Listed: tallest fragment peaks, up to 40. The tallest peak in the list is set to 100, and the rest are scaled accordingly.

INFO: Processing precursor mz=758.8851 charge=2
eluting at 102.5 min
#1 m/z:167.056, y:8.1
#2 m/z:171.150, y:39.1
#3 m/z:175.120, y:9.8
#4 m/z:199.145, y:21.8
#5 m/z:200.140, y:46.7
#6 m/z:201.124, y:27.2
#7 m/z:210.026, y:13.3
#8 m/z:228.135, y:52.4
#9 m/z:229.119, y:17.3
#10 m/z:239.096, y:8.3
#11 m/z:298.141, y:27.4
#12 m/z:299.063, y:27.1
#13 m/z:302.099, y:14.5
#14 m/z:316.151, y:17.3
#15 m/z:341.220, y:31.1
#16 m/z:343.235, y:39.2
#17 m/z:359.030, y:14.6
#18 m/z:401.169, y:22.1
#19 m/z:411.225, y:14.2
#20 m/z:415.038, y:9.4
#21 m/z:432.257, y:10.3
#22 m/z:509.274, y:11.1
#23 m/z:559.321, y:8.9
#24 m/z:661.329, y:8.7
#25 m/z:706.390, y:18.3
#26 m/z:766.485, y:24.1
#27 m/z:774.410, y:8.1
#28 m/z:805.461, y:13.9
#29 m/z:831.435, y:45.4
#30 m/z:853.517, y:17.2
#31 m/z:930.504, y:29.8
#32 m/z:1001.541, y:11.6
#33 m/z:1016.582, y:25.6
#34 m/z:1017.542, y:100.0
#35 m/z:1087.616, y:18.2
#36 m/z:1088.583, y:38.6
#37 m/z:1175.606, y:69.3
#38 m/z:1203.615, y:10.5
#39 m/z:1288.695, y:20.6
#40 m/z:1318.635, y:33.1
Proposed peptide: VVDDAPDVFGVVER
P(correct): 99%
Modifications: none; Chemical formula: C67H105N17O23; Calculated monoisotopic mass: 1515.7569 Da; Error: -0.8 ppm; Matched intensity: 35%; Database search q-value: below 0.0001; Neutral mass: 1515.756 Da
Peak identities:
171.150 → a2
175.120 → y1
199.145 → b2
302.099 → internal DDA
401.169 → internal VDDA
509.274 → y9^2+
559.321 → y5
706.390 → y6
805.461 → y7
1017.542 → y9
1088.583 → y10
1203.615 → y11
1318.635 → y12
Likely co-fragmented peptide: NLISSAVGLNDSLGR, 2+, precursor 758.41. Ions: b2 228.135, b3 341.220, y4 432.257, y6 661.329, y7 774.410, y8 831.435, y9 930.504, y10 1001.541, y12 1175.606, y13 1288.695

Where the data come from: Cleaved with trypsin. Data acquired on Q Exactive.